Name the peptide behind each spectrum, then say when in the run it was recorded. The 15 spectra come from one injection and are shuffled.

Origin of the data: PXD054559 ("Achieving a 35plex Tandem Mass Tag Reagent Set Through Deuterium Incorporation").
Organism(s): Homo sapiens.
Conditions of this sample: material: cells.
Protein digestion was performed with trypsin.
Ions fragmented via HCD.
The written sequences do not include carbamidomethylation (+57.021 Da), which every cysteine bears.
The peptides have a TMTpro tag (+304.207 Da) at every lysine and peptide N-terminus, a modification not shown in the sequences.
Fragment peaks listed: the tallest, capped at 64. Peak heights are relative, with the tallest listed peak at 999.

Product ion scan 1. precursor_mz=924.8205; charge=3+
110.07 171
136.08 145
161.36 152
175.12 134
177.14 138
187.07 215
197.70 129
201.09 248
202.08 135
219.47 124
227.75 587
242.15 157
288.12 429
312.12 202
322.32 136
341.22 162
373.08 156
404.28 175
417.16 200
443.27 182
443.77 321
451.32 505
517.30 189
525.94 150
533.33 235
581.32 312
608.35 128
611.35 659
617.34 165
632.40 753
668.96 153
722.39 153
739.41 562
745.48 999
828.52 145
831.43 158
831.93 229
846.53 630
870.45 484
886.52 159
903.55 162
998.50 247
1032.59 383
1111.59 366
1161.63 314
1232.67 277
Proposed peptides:
1. VEVITGEEAESNVLQMQCK - 0.99
Labelled peaks:
b4 745.48
b3 632.40
y2 611.35
b5 846.53
y3 739.41
y1 451.32
y4 870.45
int TGE 288.12
b7 1032.59
y6 1111.59
b8 1161.63
b9 1232.67
int EA 201.09
y5 998.50
b2 533.33
int GE 187.07
int TGEE 417.16
b1 404.28
b6 903.55
int VLQ 341.22
int LQ 242.15
y3-NH3 722.39
b5-H2O 828.52
int SN 202.08
Recorded at 76.2 min

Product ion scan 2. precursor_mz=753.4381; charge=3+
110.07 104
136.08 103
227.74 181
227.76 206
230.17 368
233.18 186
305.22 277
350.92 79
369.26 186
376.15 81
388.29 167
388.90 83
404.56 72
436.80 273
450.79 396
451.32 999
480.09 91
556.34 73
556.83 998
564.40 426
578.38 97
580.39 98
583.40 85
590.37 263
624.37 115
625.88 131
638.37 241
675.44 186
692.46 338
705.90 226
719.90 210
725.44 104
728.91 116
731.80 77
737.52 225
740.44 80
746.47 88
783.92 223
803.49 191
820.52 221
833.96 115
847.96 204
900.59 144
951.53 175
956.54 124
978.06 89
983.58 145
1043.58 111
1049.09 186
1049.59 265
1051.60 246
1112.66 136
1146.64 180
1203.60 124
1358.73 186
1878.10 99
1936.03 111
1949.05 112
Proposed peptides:
1. KYPDYYQQIK - 0.99
Labelled peaks:
y1 451.32
b4++ 556.83
y2 564.40
b2++ 450.79
y3 692.46
whole tag 305.22
b5++ 638.37
b1 737.52
b7++ 783.92
y4 820.52
b6++ 719.90
b8++ 847.96
y4-NH3 803.49
y3-NH3 675.44
y8 1358.73
b1++ 369.26
y6 1146.64
y5 983.58
b2 900.59
b4 1112.66
Imm-Y 136.08
int YPD 376.15
Recorded at 51.2 min

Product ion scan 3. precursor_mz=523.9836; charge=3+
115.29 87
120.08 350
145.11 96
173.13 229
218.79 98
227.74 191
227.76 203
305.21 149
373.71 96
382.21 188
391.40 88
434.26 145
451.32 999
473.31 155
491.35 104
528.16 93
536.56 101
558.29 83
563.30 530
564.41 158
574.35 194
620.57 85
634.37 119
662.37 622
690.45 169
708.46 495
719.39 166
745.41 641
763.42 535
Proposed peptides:
1. EEVTVGSLK - 0.99
Labelled peaks:
y1 451.32
b4-H2O 745.41
b3 662.37
b4 763.42
b2 563.30
y4 708.46
y4-H2O 690.45
y2 564.41
whole tag 305.21
b1 434.26
a3 634.37
Recorded at 49.8 min

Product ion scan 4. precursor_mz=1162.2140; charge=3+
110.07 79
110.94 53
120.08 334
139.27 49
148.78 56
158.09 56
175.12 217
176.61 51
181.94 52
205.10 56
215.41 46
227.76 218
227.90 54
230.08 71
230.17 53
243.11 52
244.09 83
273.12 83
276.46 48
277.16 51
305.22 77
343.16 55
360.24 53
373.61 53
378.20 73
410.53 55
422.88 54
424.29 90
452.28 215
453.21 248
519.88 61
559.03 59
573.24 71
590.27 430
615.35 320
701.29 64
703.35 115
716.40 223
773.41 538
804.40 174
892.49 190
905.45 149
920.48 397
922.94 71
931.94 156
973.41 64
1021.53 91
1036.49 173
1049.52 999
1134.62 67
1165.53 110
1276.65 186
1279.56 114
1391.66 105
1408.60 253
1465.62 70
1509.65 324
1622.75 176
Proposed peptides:
1. FYTGFEINDQTGNALTENEMTTIHYDR - 0.99
Labelled peaks:
b6 1049.52
b4 773.41
y4 590.27
b5 920.48
Imm-F 120.08
y12 1509.65
b2 615.35
y11 1408.60
y3 453.21
b3 716.40
y1 175.12
b1 452.28
a5 892.49
b8 1276.65
y13 1622.75
y6 804.40
y8 1036.49
y7 905.45
y5 703.35
y10 1279.56
y9 1165.53
b9 1391.66
a6 1021.53
a1 424.29
y2-NH3 273.12
int DQ 244.09
Imm-H 110.07
whole tag 305.22
y4-NH3 573.24
int ND 230.08
y1-NH3 158.09
int GF 205.10
int IND 343.16
int GNA 243.11
Recorded at 85.0 min

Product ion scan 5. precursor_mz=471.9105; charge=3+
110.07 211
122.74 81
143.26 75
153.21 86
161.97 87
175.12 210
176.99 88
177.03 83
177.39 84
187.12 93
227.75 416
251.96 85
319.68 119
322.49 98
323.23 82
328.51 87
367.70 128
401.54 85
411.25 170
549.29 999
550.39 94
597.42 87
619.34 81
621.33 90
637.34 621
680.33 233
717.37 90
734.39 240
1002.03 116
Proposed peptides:
1. EDMPPEHVR - 0.98
Labelled peaks:
b2 549.29
y5 637.34
y6 734.39
b3 680.33
Imm-H 110.07
y1 175.12
y3 411.25
y6++ 367.70
y6-NH3 717.37
Recorded at 15.7 min

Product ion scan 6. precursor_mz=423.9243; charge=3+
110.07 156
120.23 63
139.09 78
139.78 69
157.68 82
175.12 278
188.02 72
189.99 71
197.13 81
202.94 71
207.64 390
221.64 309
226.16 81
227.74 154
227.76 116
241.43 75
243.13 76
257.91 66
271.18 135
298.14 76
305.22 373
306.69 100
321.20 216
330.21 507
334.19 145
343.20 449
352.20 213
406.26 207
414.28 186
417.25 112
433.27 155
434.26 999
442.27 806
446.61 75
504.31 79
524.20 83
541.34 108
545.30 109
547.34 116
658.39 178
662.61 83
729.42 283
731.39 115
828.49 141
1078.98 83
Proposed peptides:
1. HVALQLER - 0.99
Labelled peaks:
b1 442.27
whole tag 305.22
b1++ 221.64
y6 729.42
y1 175.12
a1 414.28
y5 658.39
Imm-H 110.07
y7 828.49
b2++ 271.18
y3 417.25
y4 545.30
b2 541.34
b3++ 306.69
Recorded at 31.9 min

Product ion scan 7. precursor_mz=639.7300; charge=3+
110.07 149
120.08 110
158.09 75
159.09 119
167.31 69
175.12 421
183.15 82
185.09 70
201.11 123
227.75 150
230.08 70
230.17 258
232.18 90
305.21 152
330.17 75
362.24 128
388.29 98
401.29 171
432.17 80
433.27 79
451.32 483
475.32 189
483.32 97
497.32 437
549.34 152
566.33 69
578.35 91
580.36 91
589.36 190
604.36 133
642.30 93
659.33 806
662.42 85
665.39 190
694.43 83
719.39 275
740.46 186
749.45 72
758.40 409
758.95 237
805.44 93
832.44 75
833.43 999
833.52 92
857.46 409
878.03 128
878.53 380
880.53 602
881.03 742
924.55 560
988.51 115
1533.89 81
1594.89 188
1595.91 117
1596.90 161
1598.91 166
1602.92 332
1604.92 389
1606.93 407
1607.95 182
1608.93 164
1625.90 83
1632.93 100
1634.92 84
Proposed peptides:
1. GAQKPSPLELIR - 0.99
Labelled peaks:
y8 924.55
b4++ 497.32
y1 175.12
b9++ 758.95
b6++ 589.36
y6 740.46
y3 401.29
whole tag 305.21
b1 362.24
b6-H2O++ 580.36
b8++ 694.43
b2 433.27
y1-NH3 158.09
Recorded at 64.7 min

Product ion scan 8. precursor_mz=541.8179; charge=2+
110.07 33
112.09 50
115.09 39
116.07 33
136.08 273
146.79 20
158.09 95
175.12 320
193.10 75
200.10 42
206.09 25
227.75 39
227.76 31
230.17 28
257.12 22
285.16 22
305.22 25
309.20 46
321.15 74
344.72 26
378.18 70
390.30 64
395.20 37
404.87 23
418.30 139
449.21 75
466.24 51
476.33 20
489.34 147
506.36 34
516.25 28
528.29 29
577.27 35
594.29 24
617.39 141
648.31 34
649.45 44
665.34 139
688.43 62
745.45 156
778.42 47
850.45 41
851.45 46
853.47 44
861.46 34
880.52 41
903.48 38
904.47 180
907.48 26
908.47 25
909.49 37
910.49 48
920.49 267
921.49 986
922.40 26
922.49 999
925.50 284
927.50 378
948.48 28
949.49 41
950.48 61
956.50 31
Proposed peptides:
1. LAQAGYR - 0.99
Labelled peaks:
y1 175.12
Imm-Y 136.08
b5 745.45
b2 489.34
b3 617.39
y6 665.34
b1 418.30
y1-NH3 158.09
y4-NH3 449.21
y2-NH3 321.15
y3-NH3 378.18
a1 390.30
b4 688.43
y4 466.24
Imm-R-NH3 112.09
y3 395.20
y5-NH3 577.27
y6-NH3 648.31
whole tag 305.22
y5 594.29
int QAG 257.12
Recorded at 20.4 min

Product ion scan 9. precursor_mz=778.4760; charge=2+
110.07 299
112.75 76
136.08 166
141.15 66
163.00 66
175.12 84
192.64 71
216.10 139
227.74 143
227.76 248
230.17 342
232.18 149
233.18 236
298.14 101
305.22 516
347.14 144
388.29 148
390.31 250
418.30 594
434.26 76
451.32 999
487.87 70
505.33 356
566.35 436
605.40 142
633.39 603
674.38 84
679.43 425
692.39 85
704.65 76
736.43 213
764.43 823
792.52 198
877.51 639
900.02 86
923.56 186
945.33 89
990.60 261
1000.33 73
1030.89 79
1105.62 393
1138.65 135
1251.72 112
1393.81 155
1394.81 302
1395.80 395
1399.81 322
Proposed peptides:
1. LSQMILDK - 0.99
Labelled peaks:
y1 451.32
b4 764.43
b5 877.51
b3 633.39
b1 418.30
whole tag 305.22
y2 566.35
y3 679.43
b7 1105.62
b2 505.33
b6 990.60
a1 390.31
a4 736.43
y4 792.52
y5 923.56
int SQM 347.14
a3 605.40
int SQ 216.10
y7 1138.65
Recorded at 75.5 min

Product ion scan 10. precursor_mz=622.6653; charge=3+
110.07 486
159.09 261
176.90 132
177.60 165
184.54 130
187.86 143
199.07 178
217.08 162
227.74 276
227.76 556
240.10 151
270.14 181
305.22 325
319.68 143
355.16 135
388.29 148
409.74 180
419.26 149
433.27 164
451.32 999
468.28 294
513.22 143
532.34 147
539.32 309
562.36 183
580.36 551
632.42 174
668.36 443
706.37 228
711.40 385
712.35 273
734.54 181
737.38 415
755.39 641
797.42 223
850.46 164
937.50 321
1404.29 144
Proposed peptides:
1. YAESLSEAMEK - 0.99
Labelled peaks:
y1 451.32
b4 755.39
y2 580.36
b3 668.36
b4-H2O 737.38
y3 711.40
whole tag 305.22
b6-H2O 937.50
b2 539.32
b1 468.28
int ES-H2O 199.07
b5-H2O 850.46
int ES 217.08
Recorded at 61.7 min

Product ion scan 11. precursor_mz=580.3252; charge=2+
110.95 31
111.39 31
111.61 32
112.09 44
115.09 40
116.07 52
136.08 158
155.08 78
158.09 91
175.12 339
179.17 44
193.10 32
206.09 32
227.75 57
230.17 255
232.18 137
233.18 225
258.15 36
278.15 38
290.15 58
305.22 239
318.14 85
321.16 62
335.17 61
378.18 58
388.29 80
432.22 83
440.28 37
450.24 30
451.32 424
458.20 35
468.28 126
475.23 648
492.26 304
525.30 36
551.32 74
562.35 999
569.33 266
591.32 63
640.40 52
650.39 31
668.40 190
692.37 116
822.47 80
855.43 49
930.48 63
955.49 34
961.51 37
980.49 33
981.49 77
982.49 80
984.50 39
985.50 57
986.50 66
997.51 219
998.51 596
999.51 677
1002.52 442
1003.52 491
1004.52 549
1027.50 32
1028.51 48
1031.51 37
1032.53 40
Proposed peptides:
1. YTVPGYR - 0.98
Labelled peaks:
y4-NH3 475.23
y1 175.12
y4 492.26
b2 569.33
whole tag 305.22
b3 668.40
Imm-Y 136.08
b1 468.28
y6 692.37
y1-NH3 158.09
int PGY 318.14
b5 822.47
b2-H2O 551.32
y5 591.32
y2-NH3 321.16
y3-NH3 378.18
a3 640.40
Imm-R-NH3 112.09
a1 440.28
b3-H2O 650.39
Recorded at 31.4 min

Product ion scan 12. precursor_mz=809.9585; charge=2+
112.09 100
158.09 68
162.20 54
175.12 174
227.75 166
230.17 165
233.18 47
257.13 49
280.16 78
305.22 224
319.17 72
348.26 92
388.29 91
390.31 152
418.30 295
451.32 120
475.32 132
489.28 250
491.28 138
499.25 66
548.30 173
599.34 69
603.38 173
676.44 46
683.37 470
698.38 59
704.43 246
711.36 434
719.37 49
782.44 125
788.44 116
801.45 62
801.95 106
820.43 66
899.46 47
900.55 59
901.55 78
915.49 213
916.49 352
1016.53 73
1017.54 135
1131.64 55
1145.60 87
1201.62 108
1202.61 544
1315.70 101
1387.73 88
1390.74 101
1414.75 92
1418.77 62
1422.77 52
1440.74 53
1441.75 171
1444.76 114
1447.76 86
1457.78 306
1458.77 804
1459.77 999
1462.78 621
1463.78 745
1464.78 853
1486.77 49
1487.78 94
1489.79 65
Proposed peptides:
1. LGQTPVTEAVSGR - 0.99
Labelled peaks:
b1 418.30
y5 489.28
b4 704.43
whole tag 305.22
y9 915.49
y1 175.12
b3 603.38
a1 390.31
b2 475.32
y12 1201.62
prec-NH3++ M+1 801.95
Imm-R-NH3 112.09
y10 1016.53
y3 319.17
y1-NH3 158.09
prec-NH3++ 801.45
b6 900.55
y7 719.37
Recorded at 47.1 min

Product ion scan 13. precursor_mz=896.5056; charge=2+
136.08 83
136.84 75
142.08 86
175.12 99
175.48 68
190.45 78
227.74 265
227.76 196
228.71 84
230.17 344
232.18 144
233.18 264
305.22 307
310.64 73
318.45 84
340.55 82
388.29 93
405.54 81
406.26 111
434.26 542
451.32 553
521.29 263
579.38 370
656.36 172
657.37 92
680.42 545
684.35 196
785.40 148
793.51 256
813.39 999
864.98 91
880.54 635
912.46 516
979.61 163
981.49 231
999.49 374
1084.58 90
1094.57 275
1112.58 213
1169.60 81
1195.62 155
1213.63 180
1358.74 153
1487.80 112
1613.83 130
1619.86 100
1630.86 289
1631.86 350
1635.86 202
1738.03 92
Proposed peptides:
1. ESYEVSLTQK - 0.99
Labelled peaks:
b4 813.39
y5 880.54
y1 451.32
y3 680.42
b1 434.26
b5 912.46
b6 999.49
y2 579.38
whole tag 305.22
b7-H2O 1094.57
b2 521.29
y4 793.51
b6-H2O 981.49
b7 1112.58
b3 684.35
b8 1213.63
a3 656.36
y6 979.61
b8-H2O 1195.62
y9 1358.74
a4 785.40
a1 406.26
a7 1084.58
Imm-Y 136.08
Recorded at 48.8 min

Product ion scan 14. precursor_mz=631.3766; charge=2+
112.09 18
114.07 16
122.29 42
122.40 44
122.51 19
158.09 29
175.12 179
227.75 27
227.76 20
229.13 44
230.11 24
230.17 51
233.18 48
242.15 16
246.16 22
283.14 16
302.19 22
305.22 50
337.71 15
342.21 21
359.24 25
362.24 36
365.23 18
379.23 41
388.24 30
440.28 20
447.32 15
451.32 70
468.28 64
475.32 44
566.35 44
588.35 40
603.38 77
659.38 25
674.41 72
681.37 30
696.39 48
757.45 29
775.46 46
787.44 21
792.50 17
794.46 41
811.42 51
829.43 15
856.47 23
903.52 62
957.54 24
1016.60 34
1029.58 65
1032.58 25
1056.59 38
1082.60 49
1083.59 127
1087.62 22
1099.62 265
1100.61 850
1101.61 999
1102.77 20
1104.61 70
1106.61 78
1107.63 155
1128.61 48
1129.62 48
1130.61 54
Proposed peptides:
1. GLQATQLAR - 0.90
Labelled peaks:
y1 175.12
b3 603.38
b4 674.41
b6 903.52
whole tag 305.22
b5 775.46
b2 475.32
y2-NH3 229.13
y5 588.35
b1 362.24
b7 1016.60
y1-NH3 158.09
b5-H2O 757.45
y6 659.38
y3 359.24
y2 246.16
y3-NH3 342.21
y7 787.44
Imm-R-NH3 112.09
a2 447.32
Recorded at 31.0 min

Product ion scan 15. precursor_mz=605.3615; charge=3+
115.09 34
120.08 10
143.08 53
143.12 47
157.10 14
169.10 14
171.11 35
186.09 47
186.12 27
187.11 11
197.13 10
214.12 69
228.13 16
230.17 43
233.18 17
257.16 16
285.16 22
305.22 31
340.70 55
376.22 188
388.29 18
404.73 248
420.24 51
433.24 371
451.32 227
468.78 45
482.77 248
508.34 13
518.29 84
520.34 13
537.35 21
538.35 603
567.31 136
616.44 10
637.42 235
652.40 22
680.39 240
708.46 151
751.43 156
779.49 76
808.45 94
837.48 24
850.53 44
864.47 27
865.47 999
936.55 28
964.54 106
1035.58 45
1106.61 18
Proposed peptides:
1. DFLAGGVAAAVSK - 0.99
Labelled peaks:
b6 865.47
y2 538.35
b3 680.39
y3 637.42
y1 451.32
b4 751.43
y4 708.46
b2 567.31
b7 964.54
b5 808.45
y5 779.49
int GGV 214.12
int AA 143.08
b1 420.24
int VA-CO 143.12
int AGG 186.09
b8 1035.58
y6 850.53
int VA 171.11
int AA-CO 115.09
whole tag 305.22
a7 936.55
a6 837.48
a3 652.40
int AGGV 285.16
b9 1106.61
int GVA 228.13
int GV 157.10
int VS-H2O 169.10
y2-H2O 520.34
int VS 187.11
Imm-F 120.08
Recorded at 76.6 min